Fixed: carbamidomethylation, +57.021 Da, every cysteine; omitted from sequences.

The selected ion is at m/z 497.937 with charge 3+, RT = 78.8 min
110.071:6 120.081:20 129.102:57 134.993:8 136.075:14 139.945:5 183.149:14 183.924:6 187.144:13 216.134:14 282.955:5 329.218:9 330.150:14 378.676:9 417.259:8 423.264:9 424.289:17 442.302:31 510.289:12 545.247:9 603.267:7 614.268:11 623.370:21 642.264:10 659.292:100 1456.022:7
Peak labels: y3 423.264; y4 510.289; y5 623.370; y7^2 417.259; b4 545.247; b5 659.292; b5^2 330.150; b6^2 378.676; b5-17 642.264; int. SK 216.134; int. ISK 329.218; int. IISK 442.302; Y immonium 136.075
Candidates:
* ERVCNPIISKLY (confidence 99%)
Elemental formula: C66H110N18O19S; Monoisotopic mass: 1490.7915 Da; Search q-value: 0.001; Protein: Heat shock-related 70 kDa protein 2 (HSPA2, P54652); Taxon: Homo sapiens; Measured neutral mass: 1490.789 Da

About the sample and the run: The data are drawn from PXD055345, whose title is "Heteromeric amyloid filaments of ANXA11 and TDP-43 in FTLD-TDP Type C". Sample source (organism): Homo sapiens. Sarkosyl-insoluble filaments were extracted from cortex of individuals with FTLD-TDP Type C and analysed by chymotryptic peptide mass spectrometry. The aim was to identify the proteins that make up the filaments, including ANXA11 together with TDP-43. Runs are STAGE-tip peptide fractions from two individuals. The peptides come from proteins digested with chymotrypsin. Fragmentation was carried out by HCD, with Q Exactive Plus as the instrument.